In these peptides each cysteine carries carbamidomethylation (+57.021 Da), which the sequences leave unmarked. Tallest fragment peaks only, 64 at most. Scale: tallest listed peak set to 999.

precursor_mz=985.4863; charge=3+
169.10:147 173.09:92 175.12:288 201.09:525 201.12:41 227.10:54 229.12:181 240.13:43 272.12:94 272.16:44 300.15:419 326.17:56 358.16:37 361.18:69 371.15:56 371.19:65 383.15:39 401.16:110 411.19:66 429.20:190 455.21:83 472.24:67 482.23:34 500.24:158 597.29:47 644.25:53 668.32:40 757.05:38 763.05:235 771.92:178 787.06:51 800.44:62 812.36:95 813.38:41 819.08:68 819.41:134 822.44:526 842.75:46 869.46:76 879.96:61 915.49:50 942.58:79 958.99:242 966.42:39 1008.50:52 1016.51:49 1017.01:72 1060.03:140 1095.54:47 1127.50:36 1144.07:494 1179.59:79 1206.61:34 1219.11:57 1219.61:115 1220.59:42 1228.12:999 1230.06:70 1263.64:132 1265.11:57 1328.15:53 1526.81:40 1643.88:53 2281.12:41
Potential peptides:
#1 AEVEAPAPASDSADTPPLARPVPGPAEADR, 0.99
Calculated monoisotopic mass: 2953.4417 Da
Bonds covered: 17 of 29
Protein: DUF4177 domain-containing protein (SPO2848, Q5LPK0)
Location: 107-136
Organism: Ruegeria pomeroyi
Measured neutral mass: 2953.437 Da
Residues the ladder does not order: A1-E2, P16-R20, P21-E27, A28-D29
Fragment annotation:
169.10 147 internal AP
173.09 92 a2
175.12 288 y1
201.09 525 b2
201.12 41 internal EV-CO
227.10 54 ?
229.12 181 internal EV
240.13 43 internal APA
272.12 94 internal AEA
272.16 44 a3
300.15 419 b3
326.17 56 ?
358.16 37 internal EVE
361.18 69 y3
371.15 56 ?
371.19 65 ?
383.15 39 ?
401.16 110 ?
411.19 66 b4-H2O
429.20 190 b4
455.21 83 ?
472.24 67 a5
482.23 34 b5-H2O
500.24 158 b5
597.29 47 b6
644.25 53 ?
668.32 40 b7
757.05 38 ?
763.05 235 ?
771.92 178 y15 2+
787.06 51 ?
800.44 62 ?
812.36 95 ?
813.38 41 ?
819.08 68 ?
819.41 134 ?
822.44 526 y16 2+
842.75 46 ?
869.46 76 ?
879.96 61 y17 2+
915.49 50 y18 2+
942.58 79 ?
958.99 242 y19 2+
966.42 39 ?
1008.50 52 y10
1016.51 49 y20 2+
1017.01 72 y20 2+ isotope
1060.03 140 y21 2+
1095.54 47 y22 2+
1127.50 36 ?
1144.07 494 y23 2+
1179.59 79 y24 2+
1206.61 34 ?
1219.11 57 y25-H2O 2+
1219.61 115 y25-NH3 2+
1220.59 42 ?
1228.12 999 y25 2+
1230.06 70 ?
1263.64 132 y26 2+
1265.11 57 ?
1328.15 53 y27 2+
1526.81 40 ?
1643.88 53 y16
2281.12 41 ?

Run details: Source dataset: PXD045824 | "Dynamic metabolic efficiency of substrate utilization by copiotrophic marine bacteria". Species listed for the study: Alteromonas macleodii and Ruegeria pomeroyi DSS-3. Sample conditions: strain: DSS-3; material: cells; medium: acetate. Peptides were generated by digestion with trypsin. Instrument = Orbitrap Fusion.